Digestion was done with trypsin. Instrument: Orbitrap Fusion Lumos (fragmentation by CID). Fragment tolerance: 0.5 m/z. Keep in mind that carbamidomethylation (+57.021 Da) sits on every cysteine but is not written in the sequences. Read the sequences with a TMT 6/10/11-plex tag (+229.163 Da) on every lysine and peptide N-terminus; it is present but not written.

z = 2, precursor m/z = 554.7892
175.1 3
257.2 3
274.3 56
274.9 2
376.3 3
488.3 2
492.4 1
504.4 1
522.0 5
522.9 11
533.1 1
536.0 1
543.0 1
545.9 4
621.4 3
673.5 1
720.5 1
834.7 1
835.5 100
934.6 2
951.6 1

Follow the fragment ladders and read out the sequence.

In neutral form, the 2+ precursor at m/z 554.7892 has a mass of 1107.564 Da.

Stepping through the b ions from the N-terminus, beginning from a proton (1.007):
b2 492.4: +491.4 = perhaps D + F, or D + M(+15.99), or M + M, or V + Y, after taking off the terminal +229.16 (order unknown)
b3 621.4: +129.0 = E
b4 720.5: +99.1 = V
b5 835.5: +115.0 = D
b6 934.6: +99.1 = V
From the last b ion to the whole peptide (MH+, less water): 156.0 = R

Reading, N- to C-terminus: [gap 491.4]EVDVR (unresolved stretches are given as masses).

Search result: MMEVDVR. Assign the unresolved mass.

The gap of 491.4 is [TMT6plex]-MM, calculated 491.244.
Total: 1107.562 Da calculated, 1107.564 Da from the precursor.

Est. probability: 0.99
Annotation: 175.1 y1 | 257.2 y2-NH3 | 274.3 y2 | 492.4 b2 | 545.9 precursor-H2O^2 | 621.4 b3 | 720.5 b4 | 835.5 b5 | 934.6 b6